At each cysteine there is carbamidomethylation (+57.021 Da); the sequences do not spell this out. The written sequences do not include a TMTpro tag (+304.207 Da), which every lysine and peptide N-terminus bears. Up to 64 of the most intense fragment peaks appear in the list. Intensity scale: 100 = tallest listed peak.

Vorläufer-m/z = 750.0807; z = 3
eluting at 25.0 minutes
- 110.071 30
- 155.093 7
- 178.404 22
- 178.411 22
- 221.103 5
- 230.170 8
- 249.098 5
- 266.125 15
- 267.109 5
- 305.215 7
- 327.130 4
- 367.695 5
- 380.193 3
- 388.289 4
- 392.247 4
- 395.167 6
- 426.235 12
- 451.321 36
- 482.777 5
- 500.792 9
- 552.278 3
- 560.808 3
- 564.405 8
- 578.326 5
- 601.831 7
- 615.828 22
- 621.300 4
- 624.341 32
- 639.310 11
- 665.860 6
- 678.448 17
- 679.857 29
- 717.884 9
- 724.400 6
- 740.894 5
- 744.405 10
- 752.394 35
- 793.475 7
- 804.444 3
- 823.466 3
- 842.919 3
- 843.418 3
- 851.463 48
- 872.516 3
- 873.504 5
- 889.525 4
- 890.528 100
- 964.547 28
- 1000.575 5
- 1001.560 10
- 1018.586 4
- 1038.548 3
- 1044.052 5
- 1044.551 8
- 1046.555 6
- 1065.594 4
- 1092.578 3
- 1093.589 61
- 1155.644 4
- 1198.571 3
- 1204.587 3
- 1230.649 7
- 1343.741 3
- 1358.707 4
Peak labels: 451.321 is y1, 564.405 is y2, 678.448 is y3, 793.475 is y4, 890.528 is y5, 1018.586 is y6, 1155.644 is y7, 578.326 is y7++, 392.247 is b1, 552.278 is b2, 639.310 is b3, 752.394 is b4, 851.463 is b5, 964.547 is b6, 1093.589 is b7, 1230.649 is b8, 615.828 is b8++, 1358.707 is b9, 679.857 is b9++, 842.919 is b12++, 872.516 is y5-H2O, 873.504 is y5-NH3, 1000.575 is y6-H2O, 1001.560 is y6-NH3, 500.792 is y6-H2O++, 621.300 is b3-H2O, 724.400 is a4, 823.466 is a5, 1065.594 is a7, 744.405 is prec-NH3+++, 249.098 is int EH-H2O, 266.125 is int HQ, 267.109 is int EH, 327.130 is int PDN, 380.193 is int LEH, 395.167 is int EHQ, 110.071 is imm(H), 305.215 is cleaved tag, 843.418 is b12++ 13C
Sequences that fit:
1. SCSLVLEHQPDNIK | very strong
Mods: only the fixed ones
Elemental formula: C85[13C]14H164N22[15N]4O30S
Calculated monoisotopic mass: 2247.2178 Da
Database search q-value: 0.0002
Protein: Peptidyl-prolyl cis-trans isomerase FKBP8 (FKBP8, Q14318)
Species: Homo sapiens
Stretches of unproven order: none

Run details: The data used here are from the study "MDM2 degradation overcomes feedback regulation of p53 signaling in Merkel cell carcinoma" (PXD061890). Organism of origin: Homo sapiens. The protein sample was treated with trypsin for digestion. Spectra were recorded on Orbitrap Fusion Lumos using HCD fragmentation.